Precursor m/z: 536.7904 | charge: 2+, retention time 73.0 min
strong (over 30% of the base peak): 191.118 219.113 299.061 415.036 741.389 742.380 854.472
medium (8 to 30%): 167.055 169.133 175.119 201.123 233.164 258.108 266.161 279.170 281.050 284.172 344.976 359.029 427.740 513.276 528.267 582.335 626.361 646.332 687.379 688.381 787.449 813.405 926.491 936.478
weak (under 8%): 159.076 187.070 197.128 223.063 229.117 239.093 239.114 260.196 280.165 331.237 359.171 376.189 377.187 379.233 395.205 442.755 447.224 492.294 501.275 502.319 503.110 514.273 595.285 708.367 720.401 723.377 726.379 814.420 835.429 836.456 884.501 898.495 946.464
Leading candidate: AFLDLTQHK (confidence 0.99)
Chemical formula: C49H77N13O14
Calculated monoisotopic mass: 1071.5713 Da
Explained intensity: 36%
Cleavages seen: 6 of 8
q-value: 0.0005
Precursor neutral mass: 1071.566 Da
Cleavage: one end was not made by the enzyme
Residues whose order the peaks leave open: T6-Q7, H8-K9
Marked peaks: 191.12 a2, 219.11 b2, 266.16 y2-H2O, 284.17 y2, 376.19 int FLD, 395.21 y3-NH3, 427.74 y7²⁺, 447.22 b4, 501.28 y8²⁺, 513.28 y4, 626.36 y5, 723.38 y6-H2O, 741.39 y6, 836.46 y7-H2O, 854.47 y7

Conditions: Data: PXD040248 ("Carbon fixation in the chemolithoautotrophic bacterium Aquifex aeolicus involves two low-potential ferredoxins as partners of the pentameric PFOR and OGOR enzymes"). Sample: Aquifex aeolicus. Recorded for this sample: strain: VF5; material: cells; medium: SME mineral medium with thiosulfate under H2/CO2; time: late exponential phase; extract: total protein extract (5% SDS), S-Trap digestion. The proteins had been digested by trypsin. The spectra come from Q Exactive, and fragmentation was by HCD.